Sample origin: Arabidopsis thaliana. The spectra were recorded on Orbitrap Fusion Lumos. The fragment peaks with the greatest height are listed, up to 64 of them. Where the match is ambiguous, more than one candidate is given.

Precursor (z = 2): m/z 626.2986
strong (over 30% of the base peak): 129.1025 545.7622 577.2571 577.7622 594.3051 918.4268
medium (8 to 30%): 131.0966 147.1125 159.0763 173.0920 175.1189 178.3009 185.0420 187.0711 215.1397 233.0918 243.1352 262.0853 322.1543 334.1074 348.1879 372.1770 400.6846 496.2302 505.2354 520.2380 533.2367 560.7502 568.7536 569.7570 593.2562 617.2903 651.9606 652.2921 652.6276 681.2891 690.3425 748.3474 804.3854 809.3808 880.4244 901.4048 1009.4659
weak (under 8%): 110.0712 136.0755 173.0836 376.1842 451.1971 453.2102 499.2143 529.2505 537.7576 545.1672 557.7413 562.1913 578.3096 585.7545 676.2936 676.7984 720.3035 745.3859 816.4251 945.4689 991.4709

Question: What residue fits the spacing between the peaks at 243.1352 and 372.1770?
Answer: The gap comes to 129.0418. The residue that fits is glutamate (E), residue mass 129.0426.

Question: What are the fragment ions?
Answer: y1 = 175.1189, a2 = 215.1397, b2 = 243.1352, y2 = 322.1543, b3 = 372.1770, y3 = 451.1971, y8-H2O++ = 496.2302, y8++ = 505.2354, y9-CH4SO++ = 537.7576, y9-H2O++ = 560.7502, y9++ = 569.7570, parent-CH4SO++ = 594.3051, parent-H2O++ = 617.2903, y5 = 681.2891, y6-CH4SO = 745.3859, y6 = 809.3808, y7-CH4SO = 816.4251, y7 = 880.4244, y8-CH4SO = 945.4689, y8 = 1009.4659

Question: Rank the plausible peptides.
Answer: IEEAKETEM(+15.99)R, confident

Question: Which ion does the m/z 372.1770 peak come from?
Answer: Identity of m/z 372.1770: b3 - the first 3 residues (IEE), charge 1+.

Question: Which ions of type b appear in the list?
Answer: b2 and b3.